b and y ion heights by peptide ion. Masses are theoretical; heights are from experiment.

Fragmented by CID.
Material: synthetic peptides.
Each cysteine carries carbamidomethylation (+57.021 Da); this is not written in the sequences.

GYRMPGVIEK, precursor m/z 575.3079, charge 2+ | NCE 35
{221.092, 1} "b2";
{276.155, 19} "y2";
{303.147, 1} "b5^2";
{331.658, 1} "b6^2";
{377.193, 12} "b3";
{381.192, 6} "b7^2";
{387.215, 1} "y7^2";
{389.239, 18} "y3";
{437.734, 9} "b8^2";
{465.265, 2} "y8^2";
{488.308, 7} "y4";
{502.255, 7} "b9^2";
{508.234, 13} "b4";
{545.329, 6} "y5";
{546.797, 11} "y9^2";
{605.286, 2} "b5";
{642.382, 18} "y6";
{662.308, 5} "b6";
{761.376, 63} "b7";
{773.423, 13} "y7";
{874.460, 100} "b8";
{929.524, 1} "y8";
{1003.503, 75} "b9"

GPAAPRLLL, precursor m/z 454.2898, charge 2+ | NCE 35
{132.102, 1} "y1";
{155.081, 6} "b2";
{226.119, 14} "b3";
{245.186, 3} "y2";
{297.156, 35} "b4";
{306.216, 3} "y5^2";
{332.200, 1} "b7^2";
{358.270, 1} "y3";
{377.253, 3} "y7^2";
{388.742, 28} "b8^2";
{394.208, 1} "b5";
{425.779, 11} "y8^2";
{514.371, 1} "y4";
{550.310, 1} "b6";
{611.424, 100} "y5";
{663.394, 4} "b7";
{682.461, 19} "y6";
{753.498, 16} "y7";
{776.478, 9} "b8"

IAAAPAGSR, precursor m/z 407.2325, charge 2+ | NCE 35
{175.119, 1} "y1";
{185.128, 33} "b2";
{244.135, 8} "y5^2";
{256.166, 20} "b3";
{262.151, 1} "y2";
{279.653, 1} "y6^2";
{315.172, 3} "y7^2";
{319.172, 2} "y3";
{327.203, 47} "b4";
{350.690, 2} "y8^2";
{390.210, 1} "y4";
{424.255, 1} "b5";
{487.262, 100} "y5";
{495.293, 1} "b6";
{552.314, 1} "b7";
{558.299, 17} "y6";
{629.337, 94} "y7";
{639.346, 1} "b8";
{700.374, 10} "y8"

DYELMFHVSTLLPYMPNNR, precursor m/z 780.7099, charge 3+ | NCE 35
{279.098, 1} "b2";
{289.162, 1} "y2";
{316.153, 1} "y5^2";
{403.205, 1} "y3";
{408.140, 3} "b3";
{446.211, 38} "y7^2";
{468.700, 3} "b7^2";
{500.258, 22} "y4";
{518.234, 4} "b8^2";
{521.224, 3} "b4";
{559.295, 12} "y9^2";
{561.750, 1} "b9^2";
{612.274, 4} "b10^2";
{631.298, 16} "y5";
{652.265, 7} "b5";
{653.335, 8} "y11^2";
{668.816, 38} "b11^2";
{702.869, 6} "y12^2";
{725.358, 76} "b12^2";
{794.361, 10} "y6";
{799.333, 3} "b6";
{844.932, 4} "y14^2";
{855.416, 8} "b14^2";
{891.414, 100} "y7";
{910.453, 7} "y15^2";
{920.936, 9} "b15^2";
{936.392, 2} "b7";
{966.995, 6} "y16^2";
{969.462, 13} "b16^2";
{1004.498, 8} "y8";
{1026.484, 5} "b17^2";
{1031.516, 2} "y17^2";
{1035.460, 10} "b8";
{1083.505, 3} "b18^2";
{1117.582, 4} "y9";
{1122.492, 5} "b9";
{1218.630, 2} "y10";
{1223.540, 4} "b10";
{1305.662, 2} "y11";
{1336.624, 8} "b11";
{1449.708, 15} "b12";
{1688.858, 1} "y14"

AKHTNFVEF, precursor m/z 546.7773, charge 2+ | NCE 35
{166.086, 15} "y1";
{200.139, 5} "b2";
{276.648, 2} "b5^2";
{295.129, 15} "y2";
{337.198, 3} "b3";
{350.182, 4} "b6^2";
{394.197, 6} "y3";
{399.716, 10} "b7^2";
{438.246, 15} "b4";
{447.211, 5} "y7^2";
{464.238, 100} "b8^2";
{511.259, 8} "y8^2";
{552.289, 1} "b5";
{655.309, 6} "y5";
{699.357, 12} "b6";
{756.356, 6} "y6";
{798.426, 68} "b7";
{893.415, 12} "y7";
{927.468, 23} "b8"

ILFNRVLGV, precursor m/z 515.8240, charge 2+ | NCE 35
{175.108, 6} "y2";
{227.175, 8} "b2";
{272.184, 1} "y5^2";
{288.192, 9} "y3";
{329.206, 4} "y6^2";
{372.232, 6} "b6^2";
{374.244, 3} "b3";
{387.260, 3} "y4";
{428.774, 18} "b7^2";
{459.282, 19} "y8^2";
{488.287, 100} "b4";
{543.361, 3} "y5";
{644.388, 2} "b5";
{657.404, 4} "y6";
{743.456, 7} "b6";
{804.473, 23} "y7";
{856.540, 13} "b7";
{913.562, 18} "b8";
{917.557, 1} "y8"

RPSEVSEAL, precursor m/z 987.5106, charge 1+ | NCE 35
{332.182, 1} "y3";
{341.193, 1} "b3";
{419.214, 1} "y4";
{470.236, 18} "b4";
{518.282, 1} "y5";
{569.304, 8} "b5";
{656.336, 11} "b6";
{785.379, 100} "b7";
{831.409, 11} "y8";
{856.416, 47} "b8"

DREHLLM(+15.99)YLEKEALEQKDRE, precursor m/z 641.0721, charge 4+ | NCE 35
{180.084, 1} "b4^3";
{183.099, 1} "y4^3";
{201.093, 5} "b3^2";
{210.098, 1} "y3^2";
{225.786, 3} "y5^3";
{255.473, 8} "b6^3";
{268.800, 2} "y6^3";
{269.622, 10} "b4^2";
{272.135, 4} "b2";
{274.145, 1} "y4^2";
{304.162, 17} "y2";
{304.485, 17} "b7^3";
{306.494, 1} "y7^3";
{326.164, 36} "b5^2";
{330.173, 9} "y8^3";
{338.175, 11} "y5^2";
{373.188, 4} "y9^3";
{382.706, 37} "b6^2";
{396.534, 3} "b9^3";
{401.178, 5} "b3";
{415.886, 3} "y10^3";
{419.188, 24} "y3";
{439.548, 4} "b10^3";
{456.224, 38} "b7^2";
{459.238, 9} "y7^2";
{482.247, 5} "b11^3";
{494.757, 22} "y8^2";
{496.595, 13} "y12^3";
{525.261, 10} "b12^3";
{537.755, 26} "b8^2";
{538.237, 84} "b4";
{547.283, 29} "y4";
{548.940, 14} "b13^3";
{559.278, 32} "y9^2";
{594.298, 20} "b9^2";
{599.961, 32} "y14^3";
{623.325, 72} "y10^2";
{629.649, 34} "b15^3";
{651.321, 45} "b5";
{658.819, 21} "b10^2";
{672.335, 8} "b16^3";
{675.342, 40} "y5";
{675.350, 40} "y16^3";
{687.847, 56} "y11^2";
{715.033, 13} "b17^3";
{721.037, 8} "y17^3";
{744.389, 61} "y12^2";
{753.376, 27} "b18^3";
{764.405, 32} "b6";
{787.388, 20} "b12^2";
{804.385, 39} "y6";
{805.409, 30} "b19^3";
{816.085, 4} "y19^3";
{822.906, 14} "b13^2";
{825.920, 100} "y13^2";
{879.448, 15} "b14^2";
{899.438, 97} "y14^2";
{911.440, 17} "b7";
{917.469, 7} "y7";
{943.969, 32} "b15^2";
{955.980, 23} "y15^2";
{988.506, 10} "y8";
{1007.999, 5} "b16^2";
{1012.522, 3} "y16^2";
{1074.504, 3} "b8";
{1117.548, 6} "y9";
{1129.560, 1} "b18^2";
{1145.573, 1} "y18^2";
{1187.588, 2} "b9";
{1207.610, 1} "b19^2";
{1245.643, 2} "y10";
{1316.630, 4} "b10";
{1374.686, 1} "y11";
{1487.770, 1} "y12"

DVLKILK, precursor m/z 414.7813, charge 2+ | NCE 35
{147.113, 10} "y1";
{215.103, 23} "b2";
{251.192, 1} "y4^2";
{260.197, 9} "y2";
{285.186, 1} "b5^2";
{307.734, 7} "y5^2";
{328.187, 4} "b3";
{357.268, 36} "y6^2";
{373.281, 11} "y3";
{456.282, 3} "b4";
{501.376, 24} "y4";
{569.366, 9} "b5";
{614.460, 100} "y5";
{682.450, 16} "b6";
{713.528, 1} "y6"

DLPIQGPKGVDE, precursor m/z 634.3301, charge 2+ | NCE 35
{229.118, 1} "b2";
{263.087, 5} "y2";
{322.666, 1} "y6^2";
{326.171, 2} "b3";
{351.177, 1} "y7^2";
{362.156, 1} "y3";
{415.206, 1} "y8^2";
{419.177, 1} "y4";
{425.245, 1} "b8^2";
{439.255, 3} "b4";
{453.756, 1} "b9^2";
{471.748, 1} "y9^2";
{503.290, 2} "b10^2";
{520.275, 100} "y10^2";
{547.272, 2} "y5";
{560.803, 9} "b11^2";
{567.314, 4} "b5";
{576.817, 2} "y11^2";
{624.335, 2} "b6";
{644.325, 4} "y6";
{701.346, 14} "y7";
{721.388, 1} "b7";
{829.405, 6} "y8";
{849.483, 1} "b8";
{906.504, 1} "b9";
{942.489, 1} "y9";
{1005.573, 10} "b10";
{1039.542, 9} "y10";
{1120.600, 3} "b11";
{1152.626, 1} "y11"

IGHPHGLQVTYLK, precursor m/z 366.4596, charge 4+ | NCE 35
{147.113, 1} "y1";
{154.589, 1} "b3^2";
{171.113, 2} "b2";
{181.433, 1} "b5^3";
{200.440, 1} "b6^3";
{203.116, 1} "b4^2";
{212.134, 3} "y3^2";
{238.134, 1} "b7^3";
{260.197, 4} "y2";
{262.658, 9} "y4^2";
{271.645, 10} "b5^2";
{280.821, 13} "b8^3";
{300.156, 1} "b6^2";
{308.172, 4} "b3";
{312.192, 4} "y5^2";
{313.843, 2} "b9^3";
{347.526, 100} "b10^3";
{353.538, 1} "y9^3";
{356.698, 5} "b7^2";
{376.221, 1} "y6^2";
{385.889, 1} "y10^3";
{401.880, 1} "b11^3";
{405.224, 1} "b4";
{423.260, 54} "y3";
{431.575, 1} "y11^3";
{439.575, 4} "b12^3";
{450.582, 1} "y12^3";
{461.274, 1} "y8^2";
{470.262, 33} "b9^2";
{520.785, 5} "b10^2";
{524.308, 29} "y4";
{542.283, 1} "b5";
{578.330, 1} "y10^2";
{599.305, 1} "b6";
{602.317, 2} "b11^2";
{623.376, 4} "y5";
{658.859, 1} "b12^2";
{675.370, 1} "y12^2";
{712.389, 1} "b7";
{751.435, 1} "y6";
{840.448, 1} "b8";
{1040.564, 1} "b10"

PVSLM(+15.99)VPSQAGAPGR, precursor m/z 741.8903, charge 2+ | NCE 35
{284.160, 4} "b3";
{329.193, 19} "y3";
{372.193, 1} "y8^2";
{397.245, 3} "b4";
{400.230, 3} "y4";
{420.720, 1} "y9^2";
{457.252, 9} "y5";
{470.254, 1} "y10^2";
{528.289, 9} "y6";
{543.772, 2} "y11^2";
{544.280, 12} "b5";
{600.314, 2} "y12^2";
{643.348, 38} "b6";
{656.347, 3} "y7";
{693.364, 1} "y14^2";
{827.433, 1} "b8";
{840.432, 100} "y9";
{939.501, 24} "y10";
{955.492, 4} "b9";
{1026.529, 22} "b10";
{1083.550, 3} "b11";
{1086.536, 17} "y11";
{1154.587, 24} "b12";
{1199.620, 5} "y12";
{1251.640, 1} "b13";
{1286.652, 13} "y13";
{1308.662, 1} "b14";
{1385.721, 1} "y14"